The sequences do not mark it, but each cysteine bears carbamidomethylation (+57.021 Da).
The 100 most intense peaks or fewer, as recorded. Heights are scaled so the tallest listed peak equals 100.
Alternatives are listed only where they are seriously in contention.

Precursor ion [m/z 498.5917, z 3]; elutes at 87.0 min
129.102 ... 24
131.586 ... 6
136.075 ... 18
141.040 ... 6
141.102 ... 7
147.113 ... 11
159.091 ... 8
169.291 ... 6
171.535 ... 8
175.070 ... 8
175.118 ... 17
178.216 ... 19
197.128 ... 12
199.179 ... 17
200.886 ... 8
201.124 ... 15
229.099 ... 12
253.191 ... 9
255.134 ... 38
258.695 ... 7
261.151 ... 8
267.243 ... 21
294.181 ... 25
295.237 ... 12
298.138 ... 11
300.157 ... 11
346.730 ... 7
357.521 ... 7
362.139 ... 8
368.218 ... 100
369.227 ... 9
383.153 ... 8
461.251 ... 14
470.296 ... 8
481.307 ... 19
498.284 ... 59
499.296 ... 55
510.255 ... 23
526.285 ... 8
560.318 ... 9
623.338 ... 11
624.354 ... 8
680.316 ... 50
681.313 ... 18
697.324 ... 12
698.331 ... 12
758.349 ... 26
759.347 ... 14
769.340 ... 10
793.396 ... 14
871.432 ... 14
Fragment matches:
129.102 → y1-H2O
147.113 → y1
294.181 → y2
510.255 → y4
623.338 → y5
758.349 → b7
759.347 → b7 M+1
871.432 → b8
Proposed sequence: LFAHSSDLLSEFK
Match probability: 0.90
Modified residues: none | Monoisotopic mass: 1492.7562 Da | Precursor mass error: -2.0 ppm | Intensity explained: 17% | Bond coverage: 5 of 12 | From protein: Serine/threonine-protein phosphatase with EF-hands 2 (PPEF2, O14830) | Measured neutral mass: 1492.753 Da | Stretches of unproven order: L1-D7, S10-E11

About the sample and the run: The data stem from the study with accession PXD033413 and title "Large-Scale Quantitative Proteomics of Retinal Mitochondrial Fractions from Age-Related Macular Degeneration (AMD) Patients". Taxon: Homo sapiens. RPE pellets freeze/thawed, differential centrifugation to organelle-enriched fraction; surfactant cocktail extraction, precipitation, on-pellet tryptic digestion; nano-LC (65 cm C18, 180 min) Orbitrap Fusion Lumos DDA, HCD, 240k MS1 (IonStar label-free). Recorded for this sample: material: retinal pigment epithelium, organelle-enriched fraction; clinical group: early AMD (Minnesota Grading System stage 2). Digest: trypsin. Mass spectrometer: Orbitrap Fusion Lumos.